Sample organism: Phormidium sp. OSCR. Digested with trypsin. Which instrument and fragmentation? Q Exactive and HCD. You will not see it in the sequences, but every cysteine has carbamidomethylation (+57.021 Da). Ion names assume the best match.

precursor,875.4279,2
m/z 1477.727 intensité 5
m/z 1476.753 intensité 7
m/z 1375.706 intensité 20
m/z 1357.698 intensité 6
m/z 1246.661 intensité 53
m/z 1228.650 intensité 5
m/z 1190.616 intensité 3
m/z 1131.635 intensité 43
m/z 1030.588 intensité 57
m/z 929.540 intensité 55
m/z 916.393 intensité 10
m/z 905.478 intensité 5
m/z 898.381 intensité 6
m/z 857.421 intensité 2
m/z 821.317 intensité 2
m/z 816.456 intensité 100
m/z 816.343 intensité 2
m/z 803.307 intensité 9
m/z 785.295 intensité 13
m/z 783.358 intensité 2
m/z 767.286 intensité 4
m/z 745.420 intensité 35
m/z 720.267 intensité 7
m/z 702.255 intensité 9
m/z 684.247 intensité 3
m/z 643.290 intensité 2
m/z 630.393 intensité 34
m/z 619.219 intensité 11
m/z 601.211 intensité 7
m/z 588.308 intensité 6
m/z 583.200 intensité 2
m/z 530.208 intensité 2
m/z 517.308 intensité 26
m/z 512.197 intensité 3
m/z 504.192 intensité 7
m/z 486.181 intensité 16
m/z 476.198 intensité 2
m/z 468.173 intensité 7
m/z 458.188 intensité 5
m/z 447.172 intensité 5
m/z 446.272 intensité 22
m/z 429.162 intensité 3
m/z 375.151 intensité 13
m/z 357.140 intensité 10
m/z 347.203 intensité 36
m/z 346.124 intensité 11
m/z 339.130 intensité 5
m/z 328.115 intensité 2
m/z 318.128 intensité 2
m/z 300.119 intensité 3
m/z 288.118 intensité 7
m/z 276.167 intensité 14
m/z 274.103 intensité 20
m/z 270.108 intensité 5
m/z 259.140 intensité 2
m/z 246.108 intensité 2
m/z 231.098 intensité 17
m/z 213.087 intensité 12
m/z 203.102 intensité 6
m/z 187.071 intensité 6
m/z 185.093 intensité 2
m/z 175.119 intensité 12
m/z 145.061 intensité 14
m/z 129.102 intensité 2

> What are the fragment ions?
y1 at 175.12, y2 at 276.17, y3 at 347.20, y4 at 446.27, y5 at 517.31, y6 at 630.39, y7 at 745.42, y8 at 816.46, y9 at 929.54, y10 at 1030.59, y11 at 1131.64, y12 at 1246.66, y13 at 1375.71, y14 at 1476.75, b2 at 145.06, b3 at 274.10, b4 at 375.15, b5 at 504.19, b6 at 619.22, b7 at 720.27, b8 at 821.32, y2-NH3 at 259.14, y12-H2O at 1228.65, y13-H2O at 1357.70, b4-H2O at 357.14, b5-H2O at 486.18, b6-H2O at 601.21, b7-H2O at 702.26, b8-H2O at 803.31, b9-H2O at 916.39, a3 at 246.11, a5 at 476.20, internal TT-H2O at 185.09, internal GE at 187.07, internal TT at 203.10, internal ET-H2O at 213.09, internal ET at 231.10, internal GET-H2O at 270.11, internal GET at 288.12, internal DTT-H2O at 300.12, internal DTT at 318.13, internal TED-H2O at 328.12, internal TED at 346.12, internal TEDT at 447.17

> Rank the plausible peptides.
1) SGETEDTTIADLAVATR	99%

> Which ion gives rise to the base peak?
The ion observed at m/z 816.456 is y8. It represents the last 8 residues (ADLAVATR), charge 1+.